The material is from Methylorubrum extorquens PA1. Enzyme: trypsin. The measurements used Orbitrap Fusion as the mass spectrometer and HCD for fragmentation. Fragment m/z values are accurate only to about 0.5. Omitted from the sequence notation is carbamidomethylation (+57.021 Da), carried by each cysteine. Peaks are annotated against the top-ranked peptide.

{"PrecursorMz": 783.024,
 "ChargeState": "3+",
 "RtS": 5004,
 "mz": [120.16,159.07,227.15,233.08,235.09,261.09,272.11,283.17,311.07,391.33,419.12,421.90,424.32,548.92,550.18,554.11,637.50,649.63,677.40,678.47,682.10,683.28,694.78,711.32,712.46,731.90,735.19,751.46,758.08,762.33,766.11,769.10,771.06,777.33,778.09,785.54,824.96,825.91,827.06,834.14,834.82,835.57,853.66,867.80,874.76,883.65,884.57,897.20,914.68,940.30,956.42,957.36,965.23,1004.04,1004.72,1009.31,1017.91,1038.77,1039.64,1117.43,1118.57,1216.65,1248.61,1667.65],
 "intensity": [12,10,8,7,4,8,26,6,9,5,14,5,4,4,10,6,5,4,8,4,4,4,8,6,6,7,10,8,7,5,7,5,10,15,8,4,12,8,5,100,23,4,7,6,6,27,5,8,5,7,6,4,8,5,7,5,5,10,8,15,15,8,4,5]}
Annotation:
711.32 y5
1117.43 y8
1216.65 y9
677.40 y10^2+
735.19 y11^2+
785.54 y12^2+
834.14 y13^2+
883.65 y14^2+
1038.77 y16^2+
159.07 b2
272.11 b3
940.30 y7-NH3
824.96 y13-H2O^2+
419.12 y3 or b4
965.23 y15^2+ or b16^2+
777.33 precursor-H2O^3+
120.16 F immonium
Potential peptides: {"TGLFYVPTN(deam)HVCMDYEPFR": "95%"}
Monoisotopic mass: 2346.0449 Da
Observed mass: 2346.050 Da
Order not shown by the fragments: T1-G2, F4-Y5, C12-D14, Y15-R19